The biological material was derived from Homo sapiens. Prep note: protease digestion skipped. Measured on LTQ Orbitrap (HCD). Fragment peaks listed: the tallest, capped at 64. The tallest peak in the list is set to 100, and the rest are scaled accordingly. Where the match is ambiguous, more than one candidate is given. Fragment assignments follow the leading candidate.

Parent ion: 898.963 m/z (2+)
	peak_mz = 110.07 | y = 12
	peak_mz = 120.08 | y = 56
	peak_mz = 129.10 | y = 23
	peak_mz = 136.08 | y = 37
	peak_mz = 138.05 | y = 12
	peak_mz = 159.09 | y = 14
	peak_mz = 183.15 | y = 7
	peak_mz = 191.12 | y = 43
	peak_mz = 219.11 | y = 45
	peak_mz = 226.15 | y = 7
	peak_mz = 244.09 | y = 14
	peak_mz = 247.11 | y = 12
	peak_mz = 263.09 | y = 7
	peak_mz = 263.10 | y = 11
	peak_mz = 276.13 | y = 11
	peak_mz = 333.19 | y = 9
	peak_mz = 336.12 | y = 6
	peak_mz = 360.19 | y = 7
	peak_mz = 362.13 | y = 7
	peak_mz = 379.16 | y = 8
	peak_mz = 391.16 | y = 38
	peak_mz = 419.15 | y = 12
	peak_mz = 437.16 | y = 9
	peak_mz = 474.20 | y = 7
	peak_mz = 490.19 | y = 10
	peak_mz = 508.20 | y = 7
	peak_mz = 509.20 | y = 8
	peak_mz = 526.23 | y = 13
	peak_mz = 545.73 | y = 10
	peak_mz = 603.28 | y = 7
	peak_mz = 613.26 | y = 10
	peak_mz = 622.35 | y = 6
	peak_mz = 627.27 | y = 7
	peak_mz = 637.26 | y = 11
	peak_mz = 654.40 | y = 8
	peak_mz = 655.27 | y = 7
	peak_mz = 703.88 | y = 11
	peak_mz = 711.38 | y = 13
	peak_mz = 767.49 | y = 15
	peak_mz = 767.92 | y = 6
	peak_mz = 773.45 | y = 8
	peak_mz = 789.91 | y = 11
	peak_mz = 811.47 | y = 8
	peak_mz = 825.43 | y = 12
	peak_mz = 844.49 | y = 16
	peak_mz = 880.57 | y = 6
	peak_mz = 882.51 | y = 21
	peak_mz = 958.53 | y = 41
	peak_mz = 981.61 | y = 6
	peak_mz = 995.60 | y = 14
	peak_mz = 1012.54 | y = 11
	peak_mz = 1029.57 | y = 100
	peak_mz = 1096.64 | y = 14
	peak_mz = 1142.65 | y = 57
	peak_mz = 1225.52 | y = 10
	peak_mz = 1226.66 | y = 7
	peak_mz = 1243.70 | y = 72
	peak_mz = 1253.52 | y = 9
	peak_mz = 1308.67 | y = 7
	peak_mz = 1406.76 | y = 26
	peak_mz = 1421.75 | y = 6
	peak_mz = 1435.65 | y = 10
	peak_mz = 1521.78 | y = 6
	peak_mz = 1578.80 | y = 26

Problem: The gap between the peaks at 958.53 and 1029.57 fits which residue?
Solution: The match is alanine (A): gap 71.04, residue mass 71.04.

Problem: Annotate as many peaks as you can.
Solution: 263.09 -> y2, 773.45 -> y6, 844.49 -> y7, 958.53 -> y8, 1029.57 -> y9, 1142.65 -> y10, 1243.70 -> y11, 622.35 -> y11++, 1406.76 -> y12, 703.88 -> y12++, 1521.78 -> y13, 1578.80 -> y14, 789.91 -> y14++, 219.11 -> b2, 276.13 -> b3, 391.16 -> b4, 655.27 -> b6, 1308.67 -> b12, 1421.75 -> b13, 711.38 -> b13++, 767.92 -> b14++, 825.43 -> b15++, 1012.54 -> y9-NH3, 637.26 -> b6-H2O, 191.12 -> a2, 244.09 -> AGD internal, 336.12 -> GDY internal, 437.16 -> GDYT internal, 120.08 -> imm(F), 136.08 -> imm(Y)

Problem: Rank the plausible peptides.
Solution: FAGDYTIANARKLIDE
Match confidence: 99%
Runners-up: none in contention